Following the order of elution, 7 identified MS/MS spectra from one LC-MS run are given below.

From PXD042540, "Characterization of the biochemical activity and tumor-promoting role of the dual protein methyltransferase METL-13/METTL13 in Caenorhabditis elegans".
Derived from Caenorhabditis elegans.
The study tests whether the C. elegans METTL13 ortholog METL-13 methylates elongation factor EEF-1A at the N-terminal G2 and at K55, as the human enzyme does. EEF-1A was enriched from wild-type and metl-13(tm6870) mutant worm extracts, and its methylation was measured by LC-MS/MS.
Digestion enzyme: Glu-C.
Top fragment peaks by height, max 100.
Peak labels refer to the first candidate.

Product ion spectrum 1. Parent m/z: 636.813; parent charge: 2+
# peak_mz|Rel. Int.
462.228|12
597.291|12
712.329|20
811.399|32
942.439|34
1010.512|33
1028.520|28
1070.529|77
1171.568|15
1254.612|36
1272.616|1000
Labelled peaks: 597.291 is y(5), 712.329 is y(6) +D, 811.399 is y(7) +V, 942.439 is y(8) +M, 1070.529 is y(9) +K, 1171.568 is y(10) +T, 1028.520 is b(9), 1010.512 is b(9)-H2O
ID: TTKMVDSKHPE (confident, 99%)
Share of listed intensity explained: 19%; Bonds covered: 7 of 10; Residues whose order the peaks leave open: S7-H9, P10-E11

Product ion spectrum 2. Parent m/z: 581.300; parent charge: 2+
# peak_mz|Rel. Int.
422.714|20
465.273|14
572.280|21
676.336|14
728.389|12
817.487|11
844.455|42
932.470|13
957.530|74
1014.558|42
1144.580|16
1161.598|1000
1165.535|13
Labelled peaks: 932.470 is y(9), 844.455 is b(8), 957.530 is b(9) +I, 1014.558 is b(10) +G
ID: TKKQSGDVIGE (fairly confident, 90%)
Share of listed intensity explained: 13%; Bonds covered: 4 of 10; Residues whose order the peaks leave open: T1-K2, K3-V8

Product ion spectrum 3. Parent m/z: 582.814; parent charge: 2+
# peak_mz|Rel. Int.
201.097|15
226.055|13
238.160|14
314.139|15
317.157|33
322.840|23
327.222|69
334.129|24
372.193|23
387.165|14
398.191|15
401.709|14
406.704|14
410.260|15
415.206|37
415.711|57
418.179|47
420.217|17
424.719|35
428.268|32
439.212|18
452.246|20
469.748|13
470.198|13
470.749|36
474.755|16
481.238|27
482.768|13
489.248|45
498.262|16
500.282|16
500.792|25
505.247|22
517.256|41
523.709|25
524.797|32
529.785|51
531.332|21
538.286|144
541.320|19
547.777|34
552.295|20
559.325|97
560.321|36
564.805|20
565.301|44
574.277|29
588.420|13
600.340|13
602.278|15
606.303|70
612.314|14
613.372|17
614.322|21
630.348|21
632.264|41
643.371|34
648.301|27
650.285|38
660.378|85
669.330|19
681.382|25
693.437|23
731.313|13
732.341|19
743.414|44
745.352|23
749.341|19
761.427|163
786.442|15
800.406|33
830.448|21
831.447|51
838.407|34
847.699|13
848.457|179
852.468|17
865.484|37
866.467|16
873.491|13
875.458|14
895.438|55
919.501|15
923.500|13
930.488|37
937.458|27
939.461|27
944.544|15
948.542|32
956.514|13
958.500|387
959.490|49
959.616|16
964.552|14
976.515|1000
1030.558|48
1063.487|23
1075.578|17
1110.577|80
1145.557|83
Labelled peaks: 606.303 is y(6), 838.407 is y(8) +TM, 937.458 is y(9) +V, 559.325 is b(5), 660.378 is b(6) +T, 761.427 is b(7) +T, 848.457 is b(8) +S, 976.515 is b(9) +Q, 1075.578 is b(10) +V, 538.286 is b(10) 2+, 541.320 is b(5)-H2O, 743.414 is b(7)-H2O, 830.448 is b(8)-H2O, 958.500 is b(9)-H2O, 959.490 is b(9)-NH3, 529.785 is b(10)-NH3 2+, 531.332 is a(5)
ID: KVVTMTTSQVA (confident, 99%)
Share of listed intensity explained: 53%; Bonds covered: 8 of 10; Residues whose order the peaks leave open: K1-V2, T4-M5

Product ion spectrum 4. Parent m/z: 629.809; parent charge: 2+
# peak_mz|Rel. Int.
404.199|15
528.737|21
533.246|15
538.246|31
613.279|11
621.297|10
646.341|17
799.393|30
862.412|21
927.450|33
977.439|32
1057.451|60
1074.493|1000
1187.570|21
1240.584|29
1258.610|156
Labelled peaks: 533.246 is y(4), 646.341 is y(5) +I, 862.412 is y(7) +DT, 977.439 is y(8) +D, 1074.493 is y(9) +P, 1187.570 is y(10) +L, 613.279 is b(6), 1057.451 is y(9)-NH3, 528.737 is y(9)-H2O 2+, 621.297 is parent-NH3 2+, 1258.610 is parent
ID: ALPDDTIEKQE (confident, 99%)
Share of listed intensity explained: 91%; Bonds covered: 6 of 10; Residues whose order the peaks leave open: D5-T6, E8-E11

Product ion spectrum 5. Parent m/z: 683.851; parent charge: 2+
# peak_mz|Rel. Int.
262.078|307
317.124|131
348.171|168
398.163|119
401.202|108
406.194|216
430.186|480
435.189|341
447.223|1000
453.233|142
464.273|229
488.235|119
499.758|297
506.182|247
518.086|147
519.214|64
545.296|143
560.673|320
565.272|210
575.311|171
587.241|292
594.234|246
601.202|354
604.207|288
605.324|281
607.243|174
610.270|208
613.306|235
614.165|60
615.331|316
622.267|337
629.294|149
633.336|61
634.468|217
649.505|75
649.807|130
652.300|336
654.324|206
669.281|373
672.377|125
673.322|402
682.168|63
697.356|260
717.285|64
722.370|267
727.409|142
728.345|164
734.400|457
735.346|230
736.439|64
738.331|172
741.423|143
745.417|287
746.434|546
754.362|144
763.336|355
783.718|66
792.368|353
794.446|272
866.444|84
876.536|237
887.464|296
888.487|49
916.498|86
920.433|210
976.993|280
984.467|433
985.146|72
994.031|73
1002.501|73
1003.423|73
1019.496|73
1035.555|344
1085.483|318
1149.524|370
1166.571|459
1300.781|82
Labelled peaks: 622.267 is y(6), 735.346 is y(7) +I, 792.368 is y(8) +G, 920.433 is y(9) +Q, 1019.496 is y(10) +V, 1166.571 is y(11) +F, 575.311 is b(5), 745.417 is b(7) +GI, 1149.524 is y(11)-NH3, 727.409 is b(7)-H2O
ID: TVFVQGISTTANE (confident, 99%)
Share of listed intensity explained: 15%; Bonds covered: 6 of 12; Residues whose order the peaks leave open: T1-V2, S8-E13

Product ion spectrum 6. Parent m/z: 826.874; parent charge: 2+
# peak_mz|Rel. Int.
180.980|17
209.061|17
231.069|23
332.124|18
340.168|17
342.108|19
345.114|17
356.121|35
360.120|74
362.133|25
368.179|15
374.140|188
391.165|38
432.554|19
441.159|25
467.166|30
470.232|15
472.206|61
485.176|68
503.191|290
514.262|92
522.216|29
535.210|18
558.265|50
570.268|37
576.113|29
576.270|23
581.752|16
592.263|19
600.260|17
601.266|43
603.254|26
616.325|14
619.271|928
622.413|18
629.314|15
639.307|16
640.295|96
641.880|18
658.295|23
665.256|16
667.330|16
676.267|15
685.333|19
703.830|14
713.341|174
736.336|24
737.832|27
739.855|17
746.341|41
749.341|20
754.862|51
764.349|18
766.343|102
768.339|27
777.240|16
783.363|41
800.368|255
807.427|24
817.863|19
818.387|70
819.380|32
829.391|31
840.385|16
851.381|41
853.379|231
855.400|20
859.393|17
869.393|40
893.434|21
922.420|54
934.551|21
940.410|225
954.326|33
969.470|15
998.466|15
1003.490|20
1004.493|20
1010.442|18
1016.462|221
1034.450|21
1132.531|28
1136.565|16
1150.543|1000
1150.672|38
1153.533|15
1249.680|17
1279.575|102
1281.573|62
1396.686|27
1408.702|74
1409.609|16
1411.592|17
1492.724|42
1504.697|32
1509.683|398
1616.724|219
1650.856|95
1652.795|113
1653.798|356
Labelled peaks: 522.216 is y(4), 619.271 is y(5) +P, 766.343 is y(6) +F, 853.379 is y(7) +S, 940.410 is y(8) +S, 1150.543 is y(10) +PI, 1279.575 is y(11) +E, 640.295 is y(11) 2+, 1509.683 is y(13) +TE, 503.191 is b(4), 600.260 is b(5) +P, 713.341 is b(6) +I, 800.368 is b(7) +S, 1034.450 is b(9) +SF, 601.266 is y(5)-H2O, 1132.531 is y(10)-H2O, 746.341 is y(13)-H2O 2+, 869.393 is b(8)-H2O, 1016.462 is b(9)-H2O, 817.863 is parent-H2O 2+
ID: [Acetyl]-TTEEPISSFPMDKE (confident, 99%)
Share of listed intensity explained: 58%; Bonds covered: 9 of 13; Residues whose order the peaks leave open: T2-E3, M11-E14

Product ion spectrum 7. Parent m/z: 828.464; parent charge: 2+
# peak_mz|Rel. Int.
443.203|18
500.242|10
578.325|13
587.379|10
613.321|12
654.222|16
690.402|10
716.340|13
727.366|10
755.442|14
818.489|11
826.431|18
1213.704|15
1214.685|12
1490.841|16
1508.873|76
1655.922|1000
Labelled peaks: 587.379 is y(5), 1213.704 is y(11), 500.242 is b(5), 613.321 is b(6) +I, 727.366 is b(7) +N, 826.431 is b(8) +V, 1508.873 is b(14), 1490.841 is b(14)-H2O, 1655.922 is parent
ID: [Acetyl]-ATLDGINVKDIVKVE (fairly confident, 90%)
Share of listed intensity explained: 92%; Bonds covered: 7 of 14; Residues whose order the peaks leave open: A1-D4, K9-D10, I11-V14